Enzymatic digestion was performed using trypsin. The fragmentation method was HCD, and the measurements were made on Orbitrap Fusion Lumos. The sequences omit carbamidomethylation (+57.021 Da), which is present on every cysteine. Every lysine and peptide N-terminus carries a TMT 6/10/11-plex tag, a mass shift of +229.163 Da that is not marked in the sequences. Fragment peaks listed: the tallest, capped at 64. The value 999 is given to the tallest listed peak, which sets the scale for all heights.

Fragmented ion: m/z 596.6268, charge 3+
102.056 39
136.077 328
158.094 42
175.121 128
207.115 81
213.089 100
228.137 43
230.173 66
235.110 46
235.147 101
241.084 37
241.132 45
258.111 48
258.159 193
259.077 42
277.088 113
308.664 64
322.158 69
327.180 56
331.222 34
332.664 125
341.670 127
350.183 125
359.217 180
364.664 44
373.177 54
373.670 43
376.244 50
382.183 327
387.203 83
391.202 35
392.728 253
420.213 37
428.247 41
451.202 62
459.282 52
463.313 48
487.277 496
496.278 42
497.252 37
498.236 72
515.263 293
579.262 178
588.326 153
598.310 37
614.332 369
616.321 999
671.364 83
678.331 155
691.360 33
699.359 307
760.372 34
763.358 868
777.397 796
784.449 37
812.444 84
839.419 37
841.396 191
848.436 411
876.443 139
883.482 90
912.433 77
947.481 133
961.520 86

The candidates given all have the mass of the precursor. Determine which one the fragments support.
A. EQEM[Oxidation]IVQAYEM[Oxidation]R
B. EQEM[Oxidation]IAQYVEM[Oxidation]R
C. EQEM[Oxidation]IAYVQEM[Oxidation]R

C, sequence EQEM[Oxidation]IAYVQEM[Oxidation]R.

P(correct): 99%
Assignments:
175.121: y1
322.158: y2
451.202: y3
579.262: y4
678.331: y5
841.396: y6
912.433: y7
359.217: b1
487.277: b2
616.321: b3
763.358: b4
876.443: b5
947.481: b6
158.094: y1-NH3
258.159: y2-CH4SO
387.203: y3-CH4SO
515.263: y4-CH4SO
614.332: y5-CH4SO
777.397: y6-CH4SO
848.436: y7-CH4SO
961.520: y8-CH4SO
598.310: b3-H2O
699.359: b4-CH4SO
812.444: b5-CH4SO
883.482: b6-CH4SO
331.222: a1
459.282: a2
588.326: a3
207.115: int(AY-CO)
228.137: int(VQ)
235.110: int(AY)
258.111: int(QE)
259.077: int(EM[Oxidation]-H2O)
277.088: int(EM[Oxidation])
391.202: int(YVQ)
102.056: Imm-E
136.077: Imm-Y
230.173: cleaved tag